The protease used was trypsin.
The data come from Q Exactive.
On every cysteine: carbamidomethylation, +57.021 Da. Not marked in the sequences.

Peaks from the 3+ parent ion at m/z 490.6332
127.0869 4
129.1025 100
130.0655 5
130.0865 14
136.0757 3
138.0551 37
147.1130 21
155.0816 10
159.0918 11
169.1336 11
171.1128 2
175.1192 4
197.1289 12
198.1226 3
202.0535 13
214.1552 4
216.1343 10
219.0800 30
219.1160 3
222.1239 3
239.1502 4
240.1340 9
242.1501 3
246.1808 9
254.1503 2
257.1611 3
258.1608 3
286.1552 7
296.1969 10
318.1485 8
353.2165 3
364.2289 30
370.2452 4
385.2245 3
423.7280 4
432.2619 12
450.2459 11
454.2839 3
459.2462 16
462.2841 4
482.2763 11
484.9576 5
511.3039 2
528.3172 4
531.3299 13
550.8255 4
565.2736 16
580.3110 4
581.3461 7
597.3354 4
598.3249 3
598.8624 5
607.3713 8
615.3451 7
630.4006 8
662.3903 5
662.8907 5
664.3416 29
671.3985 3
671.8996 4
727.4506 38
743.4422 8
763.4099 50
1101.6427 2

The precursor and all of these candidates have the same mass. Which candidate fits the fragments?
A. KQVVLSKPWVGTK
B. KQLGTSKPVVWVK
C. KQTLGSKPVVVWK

(B)
Match counts for b and y ions: 5 for A, 16 for B and 13 for C.

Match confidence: 99%
Peaks accounted for: 129.10 -> y1-H2O, 130.09 -> y1-NH3, 147.11 -> y1, 159.09 -> immonium W, 239.15 -> b2-H2O, 240.13 -> b2-NH3, 246.18 -> y2, 257.16 -> b2, 296.20 -> int PVV, 353.22 -> b3-NH3, 364.23 -> y6^2+, 370.25 -> b3, 385.22 -> int VVW, 432.26 -> y3, 482.28 -> int PVVW, 484.96 -> prec-NH3^3+, 528.32 -> b5, 531.33 -> y4, 550.83 -> y10^2+, 581.35 -> int PVVWV, 597.34 -> b6-H2O, 598.32 -> b6-NH3, 598.86 -> y11-NH3^2+, 607.37 -> y11^2+, 615.35 -> b6, 630.40 -> y5, 662.39 -> b12^2+, 662.89 -> y12-NH3^2+, 671.40 -> y12^2+, 671.90 -> y12^2+ isotope, 727.45 -> y6, 743.44 -> b7